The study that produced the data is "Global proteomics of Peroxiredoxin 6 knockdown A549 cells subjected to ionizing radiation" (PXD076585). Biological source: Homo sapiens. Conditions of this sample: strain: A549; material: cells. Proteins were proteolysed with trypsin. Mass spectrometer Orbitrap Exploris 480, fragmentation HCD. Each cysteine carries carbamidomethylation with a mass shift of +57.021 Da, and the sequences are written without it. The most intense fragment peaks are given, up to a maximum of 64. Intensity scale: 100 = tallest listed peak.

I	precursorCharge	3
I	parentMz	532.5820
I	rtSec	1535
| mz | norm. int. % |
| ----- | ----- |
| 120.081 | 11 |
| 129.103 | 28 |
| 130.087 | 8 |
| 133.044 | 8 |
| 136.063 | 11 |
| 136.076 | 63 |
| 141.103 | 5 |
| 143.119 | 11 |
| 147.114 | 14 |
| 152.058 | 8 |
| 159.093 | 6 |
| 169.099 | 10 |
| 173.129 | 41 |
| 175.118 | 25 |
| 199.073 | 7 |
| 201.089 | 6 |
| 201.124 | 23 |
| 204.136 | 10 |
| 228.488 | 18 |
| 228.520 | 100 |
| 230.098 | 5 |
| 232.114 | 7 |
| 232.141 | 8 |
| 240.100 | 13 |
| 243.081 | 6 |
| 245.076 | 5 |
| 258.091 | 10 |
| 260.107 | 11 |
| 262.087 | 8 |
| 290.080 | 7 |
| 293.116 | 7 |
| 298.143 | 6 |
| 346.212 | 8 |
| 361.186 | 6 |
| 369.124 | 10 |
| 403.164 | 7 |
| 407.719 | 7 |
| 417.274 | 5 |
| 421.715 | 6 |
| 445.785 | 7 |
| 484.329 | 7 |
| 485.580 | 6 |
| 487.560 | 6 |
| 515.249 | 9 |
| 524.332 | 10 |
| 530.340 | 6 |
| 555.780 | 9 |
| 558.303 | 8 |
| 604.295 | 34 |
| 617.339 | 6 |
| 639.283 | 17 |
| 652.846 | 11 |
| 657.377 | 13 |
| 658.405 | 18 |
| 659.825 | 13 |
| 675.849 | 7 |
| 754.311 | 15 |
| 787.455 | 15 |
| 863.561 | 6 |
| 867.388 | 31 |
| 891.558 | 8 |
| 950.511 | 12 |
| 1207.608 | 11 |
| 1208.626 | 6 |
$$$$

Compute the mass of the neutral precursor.
Neutral mass = 3 × (m/z − 1.00728) = 1594.724 Da.

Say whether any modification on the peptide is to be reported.
None.

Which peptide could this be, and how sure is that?
VCEPCYEQLNRK
Confidence: 99%
Not ruled out: none close

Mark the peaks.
[(136.076, "immonium Y"), (604.295, "y9²⁺"), (129.103, "y1-H2O"), (658.405, "y5"), (787.455, "y6"), (147.114, "y1"), (659.825, "y10-H2O²⁺"), (950.511, "y7"), (260.107, "b2"), (1207.608, "y9"), (555.780, "y8²⁺"), (133.044, "immonium C(cam)"), (130.087, "y1-NH3"), (232.114, "a2"), (530.340, "y4")]

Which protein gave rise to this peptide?
Hepatocyte growth factor-regulated tyrosine kinase substrate (HGS, O14964), residues 211 to 222.

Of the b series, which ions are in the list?
b2.

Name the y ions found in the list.
y1, y4, y5, y6, y7, y8 and y9.